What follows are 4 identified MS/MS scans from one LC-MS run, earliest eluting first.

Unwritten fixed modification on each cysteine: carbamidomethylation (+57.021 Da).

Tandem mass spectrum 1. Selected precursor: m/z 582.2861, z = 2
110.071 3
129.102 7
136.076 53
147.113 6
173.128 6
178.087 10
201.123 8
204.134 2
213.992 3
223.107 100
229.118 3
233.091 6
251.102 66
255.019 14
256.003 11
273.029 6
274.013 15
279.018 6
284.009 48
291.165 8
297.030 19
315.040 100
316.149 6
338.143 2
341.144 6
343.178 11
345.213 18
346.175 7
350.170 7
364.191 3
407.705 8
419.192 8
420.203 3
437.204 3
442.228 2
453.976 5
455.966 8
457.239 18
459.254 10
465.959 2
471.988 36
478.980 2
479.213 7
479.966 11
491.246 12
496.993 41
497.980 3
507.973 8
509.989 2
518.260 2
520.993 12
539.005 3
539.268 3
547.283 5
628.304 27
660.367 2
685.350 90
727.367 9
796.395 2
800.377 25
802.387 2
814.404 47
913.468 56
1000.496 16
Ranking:
  SYVSVHAESGK (99%)
Modified residues: none
Molecular formula: C50H78N14O18
Error: -3.6 ppm
Intensity explained: 43%
Backbone bonds with an ion: 9 of 10
Order not shown by the fragments: S1-Y2
Explained peaks:
m/z 110.071: imm(H)
m/z 129.102: y1-H2O
m/z 136.076: imm(Y)
m/z 147.113: y1
m/z 204.134: y2
m/z 223.107: a2
m/z 233.091: b2-H2O
m/z 251.102: b2
m/z 291.165: y3
m/z 338.143: internal HAE
m/z 350.170: b3
m/z 364.191: y7^2
m/z 407.705: y8^2
m/z 419.192: b4-H2O
m/z 420.203: y4
m/z 437.204: b4
m/z 457.239: y9^2
m/z 491.246: y5
m/z 518.260: b5-H2O
m/z 628.304: y6
m/z 727.367: y7
m/z 796.395: y8-H2O
m/z 814.404: y8
m/z 913.468: y9

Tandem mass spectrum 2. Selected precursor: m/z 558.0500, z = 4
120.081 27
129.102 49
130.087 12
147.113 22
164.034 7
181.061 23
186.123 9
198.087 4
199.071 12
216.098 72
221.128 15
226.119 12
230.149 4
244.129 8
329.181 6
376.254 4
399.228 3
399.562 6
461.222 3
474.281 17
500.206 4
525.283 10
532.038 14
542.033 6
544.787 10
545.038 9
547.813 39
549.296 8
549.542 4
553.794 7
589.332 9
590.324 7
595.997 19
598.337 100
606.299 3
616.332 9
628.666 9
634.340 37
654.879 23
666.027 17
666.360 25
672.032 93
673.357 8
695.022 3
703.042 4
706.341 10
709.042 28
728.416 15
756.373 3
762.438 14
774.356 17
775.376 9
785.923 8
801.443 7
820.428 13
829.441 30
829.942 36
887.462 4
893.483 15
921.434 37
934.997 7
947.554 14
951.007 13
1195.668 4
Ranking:
  SQIDKSDFITFGKKEETKK (99%)
Modified residues: none
Molecular formula: C99H161N25O33
Error: +0.9 ppm
Intensity explained: 75%
Backbone bonds with an ion: 14 of 18
Order not shown by the fragments: S1-Q2, G12-K13, T17-K18
Explained peaks:
m/z 120.081: imm(F)
m/z 129.102: y1-H2O
m/z 130.087: y1-NH3
m/z 147.113: y1
m/z 186.123: internal GK
m/z 198.087: b2-H2O
m/z 199.071: b2-NH3
m/z 216.098: b2
m/z 230.149: internal TK
m/z 244.129: internal DK
m/z 329.181: b3
m/z 376.254: y3
m/z 399.228: y10^3
m/z 461.222: b8^2
m/z 474.281: y8^2
m/z 547.813: y9^2
m/z 553.794: p-NH3^4
m/z 589.332: y10-H2O^2
m/z 595.997: y15^3
m/z 598.337: y10^2
m/z 616.332: y5-H2O
m/z 634.340: y5
m/z 654.879: y11^2
m/z 672.032: y17^3
m/z 695.022: b18^3
m/z 728.416: y12^2
m/z 762.438: y6
m/z 774.356: b7
m/z 785.923: y13^2
m/z 820.428: y14-H2O^2
m/z 829.441: y14^2
m/z 829.942: y14^2+i
m/z 893.483: y15^2
m/z 921.434: b8
m/z 947.554: y8
m/z 951.007: y16^2
m/z 1195.668: y10

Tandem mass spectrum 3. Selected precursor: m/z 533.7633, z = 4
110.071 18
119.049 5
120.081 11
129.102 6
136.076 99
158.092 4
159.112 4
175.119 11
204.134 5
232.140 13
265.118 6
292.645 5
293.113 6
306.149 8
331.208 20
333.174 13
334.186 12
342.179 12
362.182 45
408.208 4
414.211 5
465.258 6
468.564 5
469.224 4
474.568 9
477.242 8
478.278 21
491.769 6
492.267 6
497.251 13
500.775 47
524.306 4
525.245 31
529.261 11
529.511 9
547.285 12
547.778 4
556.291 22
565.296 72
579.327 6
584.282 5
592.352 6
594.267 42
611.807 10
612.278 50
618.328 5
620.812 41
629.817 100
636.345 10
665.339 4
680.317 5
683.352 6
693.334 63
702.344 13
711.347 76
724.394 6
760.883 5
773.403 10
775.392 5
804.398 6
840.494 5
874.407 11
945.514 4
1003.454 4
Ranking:
  [Gln->pyro-Glu]-QLHYSVYEEARHGTFVGR (99%)
Modified residues: cyclisation to pyroglutamate on the N-terminus
Molecular formula: C96H138N28O28
Error: +0.3 ppm
Intensity explained: 87%
Backbone bonds with an ion: 15 of 17
From protein: Protocadherin alpha-10 (PCDHA10, Q9Y5I2)
Protein positions: 29-46
Order not shown by the fragments: Q1-H3
Explained peaks:
m/z 110.071: imm(H)
m/z 120.081: imm(F)
m/z 136.076: imm(Y)
m/z 158.092: y1-NH3
m/z 175.119: y1
m/z 232.140: y2
m/z 265.118: internal YE-CO
m/z 293.113: internal YE
m/z 331.208: y3
m/z 334.186: y9^3
m/z 362.182: b3
m/z 414.211: internal LHY
m/z 465.258: y8^2
m/z 474.568: y12^3
m/z 478.278: y4
m/z 491.769: y9-H2O^2
m/z 492.267: y9-NH3^2
m/z 497.251: a4
m/z 500.775: y9^2
m/z 525.245: b4
m/z 529.261: p-H2O^4
m/z 529.511: p-NH3^4
m/z 556.291: y10-H2O^2
m/z 565.296: y10^2
m/z 579.327: y5
m/z 584.282: a5
m/z 594.267: b5-H2O
m/z 612.278: b5
m/z 620.812: y11-H2O^2
m/z 629.817: y11^2
m/z 636.345: y6
m/z 680.317: b11^2
m/z 683.352: a6
m/z 693.334: b6-H2O
m/z 702.344: y12-H2O^2
m/z 711.347: b6
m/z 760.883: y13^2
m/z 773.403: y7
m/z 804.398: y14^2
m/z 874.407: b7
m/z 1003.454: b8

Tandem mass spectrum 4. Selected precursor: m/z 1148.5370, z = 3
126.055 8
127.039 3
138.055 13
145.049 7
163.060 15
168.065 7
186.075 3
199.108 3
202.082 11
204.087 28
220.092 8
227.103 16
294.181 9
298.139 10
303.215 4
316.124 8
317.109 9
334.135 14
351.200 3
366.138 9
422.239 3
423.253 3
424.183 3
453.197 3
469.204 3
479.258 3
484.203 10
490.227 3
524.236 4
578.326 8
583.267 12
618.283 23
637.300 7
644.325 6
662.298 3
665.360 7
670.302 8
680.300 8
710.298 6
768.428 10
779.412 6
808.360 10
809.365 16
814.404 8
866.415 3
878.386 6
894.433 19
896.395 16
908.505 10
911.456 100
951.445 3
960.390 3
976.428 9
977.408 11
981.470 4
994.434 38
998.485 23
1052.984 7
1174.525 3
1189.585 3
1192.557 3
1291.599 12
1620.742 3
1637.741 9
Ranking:
  AGPGGPDQQWPTVSSATPEPEAGEVSPPVGAGVNSN (90%)
Modified residues: none
Molecular formula: C147H223N41O55
Error: -0.6 ppm
Intensity explained: 65%
Backbone bonds with an ion: 13 of 35
Order not shown by the fragments: A1-Q8, P11-T12, S14-T17, P18-V25, P28-V29, G30-A31, G32-V33, S35-N36
Explained peaks:
m/z 199.108: internal PT
m/z 202.082: y2-H2O
m/z 220.092: y2
m/z 227.103: internal PE
m/z 294.181: internal PPV
m/z 298.139: internal PEA
m/z 316.124: y3-H2O
m/z 317.109: y3-NH3
m/z 334.135: y3
m/z 351.200: internal PPVG
m/z 422.239: internal PPVGA
m/z 424.183: internal PGGPD
m/z 453.197: internal PEPE
m/z 469.204: internal PDQQ
m/z 479.258: internal PPVGAG
m/z 484.203: internal PEAGE
m/z 490.227: y5
m/z 524.236: internal PEPEA
m/z 583.267: internal PEAGEV
m/z 618.283: y7
m/z 662.298: b8-H2O
m/z 680.300: b8
m/z 808.360: b9
m/z 814.404: y9
m/z 894.433: y10-NH3
m/z 911.456: y10
m/z 976.428: b10-H2O
m/z 977.408: b10-NH3
m/z 981.470: y11-NH3
m/z 994.434: b10
m/z 998.485: y11
m/z 1174.525: b12-H2O
m/z 1192.557: b12
m/z 1291.599: b13
m/z 1620.742: b17-NH3
m/z 1637.741: b17

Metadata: Species of origin: Homo sapiens. Ion dissociation was performed by HCD.